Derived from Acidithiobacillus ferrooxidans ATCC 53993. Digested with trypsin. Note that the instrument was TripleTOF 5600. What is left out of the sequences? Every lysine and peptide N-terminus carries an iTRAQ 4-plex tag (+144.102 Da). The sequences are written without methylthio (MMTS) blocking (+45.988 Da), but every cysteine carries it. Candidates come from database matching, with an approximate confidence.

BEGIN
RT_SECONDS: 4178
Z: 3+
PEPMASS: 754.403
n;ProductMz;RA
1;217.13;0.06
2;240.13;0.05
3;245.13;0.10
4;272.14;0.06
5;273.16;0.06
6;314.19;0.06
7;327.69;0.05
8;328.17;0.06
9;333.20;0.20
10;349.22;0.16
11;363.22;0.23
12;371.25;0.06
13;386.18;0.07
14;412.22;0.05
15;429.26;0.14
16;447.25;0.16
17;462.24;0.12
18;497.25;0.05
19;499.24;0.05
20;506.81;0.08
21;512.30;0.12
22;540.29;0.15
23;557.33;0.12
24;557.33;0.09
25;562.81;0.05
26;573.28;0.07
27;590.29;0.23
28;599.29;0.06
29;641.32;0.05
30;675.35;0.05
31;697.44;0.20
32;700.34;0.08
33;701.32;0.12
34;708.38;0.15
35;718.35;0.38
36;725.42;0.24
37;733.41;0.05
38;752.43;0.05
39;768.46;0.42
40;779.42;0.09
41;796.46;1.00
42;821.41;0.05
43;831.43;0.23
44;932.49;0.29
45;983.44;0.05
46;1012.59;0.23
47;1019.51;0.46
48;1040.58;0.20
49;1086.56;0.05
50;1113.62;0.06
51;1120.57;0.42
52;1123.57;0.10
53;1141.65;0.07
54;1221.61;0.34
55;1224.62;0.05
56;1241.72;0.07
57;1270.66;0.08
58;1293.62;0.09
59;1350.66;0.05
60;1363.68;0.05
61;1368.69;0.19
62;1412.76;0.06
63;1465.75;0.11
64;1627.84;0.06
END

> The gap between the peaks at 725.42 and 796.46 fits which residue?
The peaks are 71.04 apart, matching alanine (A) with residue mass 71.04.

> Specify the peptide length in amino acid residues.
19 amino acid residues.

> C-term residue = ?
Arginine, R.

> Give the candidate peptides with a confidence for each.
QRQPAAPFTTSTLQQEASR [confident]

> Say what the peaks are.
327.69 -> b4^2, 363.22 -> b5^2, 447.25 -> b7^2, 540.29 -> b3-NH3, 557.33 -> b3, 590.29 -> y5, 700.34 -> y6-H2O, 701.32 -> y6-NH3, 708.38 -> b5-NH3, 718.35 -> y6, 725.42 -> b5, 768.46 -> a6, 779.42 -> b6-NH3, 796.46 -> b6, 831.43 -> y7, 932.49 -> y8, 1019.51 -> y9, 1040.58 -> b8, 1113.62 -> a9, 1120.57 -> y10, 1141.65 -> b9, 1221.61 -> y11, 1350.66 -> y12-H2O, 1368.69 -> y12, 1412.76 -> b12-H2O, 1465.75 -> y13